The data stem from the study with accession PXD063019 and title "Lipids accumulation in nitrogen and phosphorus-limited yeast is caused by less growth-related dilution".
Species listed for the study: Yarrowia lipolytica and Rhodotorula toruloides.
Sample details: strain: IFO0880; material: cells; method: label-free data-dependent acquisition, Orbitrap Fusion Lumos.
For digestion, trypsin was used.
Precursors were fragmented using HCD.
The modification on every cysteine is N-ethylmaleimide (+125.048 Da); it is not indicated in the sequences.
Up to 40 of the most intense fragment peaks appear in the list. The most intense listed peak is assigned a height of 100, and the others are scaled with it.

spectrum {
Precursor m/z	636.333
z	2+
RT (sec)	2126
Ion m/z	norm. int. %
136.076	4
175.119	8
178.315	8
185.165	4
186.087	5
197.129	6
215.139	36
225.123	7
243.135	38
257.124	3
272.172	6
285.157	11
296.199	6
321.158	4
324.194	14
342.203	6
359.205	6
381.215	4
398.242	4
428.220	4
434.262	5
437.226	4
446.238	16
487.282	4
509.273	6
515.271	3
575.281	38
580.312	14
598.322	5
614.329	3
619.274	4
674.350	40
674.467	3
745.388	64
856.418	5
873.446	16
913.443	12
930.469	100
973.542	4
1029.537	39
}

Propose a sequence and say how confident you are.
* ELVGQAVESSPR: 99%

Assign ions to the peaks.
y1 = 175.119 | y2 = 272.172 | y3 = 359.205 | y4 = 446.238 | y5 = 575.281 | y6 = 674.350 | y7 = 745.388 | y8 = 873.446 | y8^2 = 437.226 | y9 = 930.469 | y10 = 1029.537 | y10^2 = 515.271 | b2 = 243.135 | b3 = 342.203 | b6 = 598.322 | y8-17 = 856.418 | y9-17 = 913.443 | b2-18 = 225.123 | b3-18 = 324.194 | b4-18 = 381.215 | b5-18 = 509.273 | b6-18 = 580.312 | a2 = 215.139 | internal GQ = 186.087 | internal GQA = 257.124 | internal VGQ = 285.157 | internal LVGQ = 398.242